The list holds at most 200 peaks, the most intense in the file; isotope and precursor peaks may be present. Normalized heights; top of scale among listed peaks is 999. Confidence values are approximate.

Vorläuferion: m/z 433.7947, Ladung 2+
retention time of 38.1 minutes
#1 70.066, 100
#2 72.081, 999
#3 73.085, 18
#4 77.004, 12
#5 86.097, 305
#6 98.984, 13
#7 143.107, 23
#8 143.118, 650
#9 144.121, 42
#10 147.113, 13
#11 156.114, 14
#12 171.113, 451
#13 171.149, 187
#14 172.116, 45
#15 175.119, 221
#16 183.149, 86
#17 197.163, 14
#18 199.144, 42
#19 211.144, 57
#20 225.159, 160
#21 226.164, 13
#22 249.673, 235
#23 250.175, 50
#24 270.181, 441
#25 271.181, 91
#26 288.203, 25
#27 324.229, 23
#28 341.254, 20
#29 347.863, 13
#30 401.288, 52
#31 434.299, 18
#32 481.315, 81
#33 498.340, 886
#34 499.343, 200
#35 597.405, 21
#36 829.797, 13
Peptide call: GLVVPILR [high]
Modifications: none
Formula: C41H75N11O9
Theoretical neutral mass: 865.5749 Da
Precursor mass error: -0.1 ppm
Matched intensity: 93%
Cleavages seen: 6 of 7
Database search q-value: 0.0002
Order not fixed by the main ion series: G1-L2
Ions assigned:
y1	175.119
y2	288.203
y3	401.288
y4	498.340
y4++	249.673
y5	597.405
b2	171.113
b3	270.181
y4-NH3	481.315
a2	143.118
VV-CO internal	171.149
PI-CO internal	183.149
VV internal	199.144
PI internal	211.144
PIL internal	324.229
Imm-P	70.066
Imm-V	72.081
Imm-L/I	86.097
Imm-V iso1	73.085
a2 iso1	144.121
b2 iso1	172.116
y4++ iso1	250.175
y4 iso1	499.343

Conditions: Protein cleavage by trypsin. The mass spectrometer was Q Exactive.